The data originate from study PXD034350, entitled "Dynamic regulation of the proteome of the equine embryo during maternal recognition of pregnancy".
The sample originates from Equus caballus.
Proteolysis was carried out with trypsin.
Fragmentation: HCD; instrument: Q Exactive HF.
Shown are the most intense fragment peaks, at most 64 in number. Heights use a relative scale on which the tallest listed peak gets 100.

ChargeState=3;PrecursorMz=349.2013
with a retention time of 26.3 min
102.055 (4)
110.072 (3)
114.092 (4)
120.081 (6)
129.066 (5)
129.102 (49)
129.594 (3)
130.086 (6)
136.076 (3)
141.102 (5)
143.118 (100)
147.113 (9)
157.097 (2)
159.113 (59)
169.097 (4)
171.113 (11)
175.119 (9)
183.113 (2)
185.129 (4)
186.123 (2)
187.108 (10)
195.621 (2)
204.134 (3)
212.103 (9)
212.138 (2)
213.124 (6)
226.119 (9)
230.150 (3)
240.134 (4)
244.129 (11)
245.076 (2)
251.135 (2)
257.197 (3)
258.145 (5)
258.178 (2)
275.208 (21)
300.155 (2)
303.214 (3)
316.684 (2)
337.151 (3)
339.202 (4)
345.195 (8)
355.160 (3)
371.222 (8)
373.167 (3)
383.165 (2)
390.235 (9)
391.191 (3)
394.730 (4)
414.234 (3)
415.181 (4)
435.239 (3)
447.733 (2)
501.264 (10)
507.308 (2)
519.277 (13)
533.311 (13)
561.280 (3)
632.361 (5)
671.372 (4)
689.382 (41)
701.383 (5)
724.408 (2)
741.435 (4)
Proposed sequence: [+57.0215]-LSVGLEDKK, highly likely
Theoretical neutral mass: 1044.5815 Da
Share of listed intensity explained: 65%
Bond coverage: 8 of 8
Interpreted peaks: 143.118 (a1), 129.102 (y1-18), 689.382 (y6), 275.208 (y2), 519.277 (y4), 244.129 (internal DK), 171.113 (b1), 187.108 (y3-17^2+), 501.264 (y4-18), 390.235 (y3), 147.113 (y1), 345.195 (y6^2+), 130.086 (y1-17), 258.145 (b2), 632.361 (y5), 240.134 (b2-18), 415.181 (internal GLED), 394.730 (y7^2+), 671.372 (y6-18), 339.202 (b3-18), 102.055 (imm E), 230.150 (a2), 414.234 (b4), 257.197 (y2-18), 129.594 (y2-17^2+), 195.621 (y3^2+), 157.097 (internal VG), 316.684 (y5^2+), 300.155 (internal GLE), 258.178 (y2-17), 245.076 (internal ED), 251.135 (y4-18^2+)